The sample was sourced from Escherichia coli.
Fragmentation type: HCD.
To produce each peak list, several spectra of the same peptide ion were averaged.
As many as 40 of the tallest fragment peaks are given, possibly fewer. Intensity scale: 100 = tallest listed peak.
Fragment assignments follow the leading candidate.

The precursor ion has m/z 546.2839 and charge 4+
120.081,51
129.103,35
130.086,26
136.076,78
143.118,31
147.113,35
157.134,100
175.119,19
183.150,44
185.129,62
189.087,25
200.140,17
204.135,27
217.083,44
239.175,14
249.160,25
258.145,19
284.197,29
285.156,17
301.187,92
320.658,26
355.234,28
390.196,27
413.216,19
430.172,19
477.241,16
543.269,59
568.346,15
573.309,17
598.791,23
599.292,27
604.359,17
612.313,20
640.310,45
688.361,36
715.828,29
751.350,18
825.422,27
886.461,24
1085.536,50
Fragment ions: y1 at 147.113; y3 at 390.196; y6 at 688.361; y7 at 825.422; y7²⁺ at 413.216; y9 at 1085.536; y9²⁺ at 543.269; y12²⁺ at 715.828; y13²⁺ at 751.350; b2 at 185.129; b3 at 284.197; b4 at 355.234; b6 at 568.346; y1-H2O at 129.103; y1-NH3 at 130.086; y2-H2O at 258.145; y10-H2O²⁺ at 598.791; a2 at 157.134; int. SE-CO at 189.087; int. SE at 217.083; int. AVN at 285.156; imm. Y at 136.076; y10-H2O²⁺ iso1 at 599.292
Top candidate: ALVAVNLASEEPYHNALNEK
Confidence: 0.99
Calculated monoisotopic mass: 2181.1066 Da
Explained intensity: 62%
Source protein: Universal stress protein E (uspE, P0AAC0)
Residues: 156-175
Protein's organism: Escherichia coli
Order not fixed by the main ion series: A1-L2, V5-N6, S9-E11, P12-Y13, N15-L17, N18-E19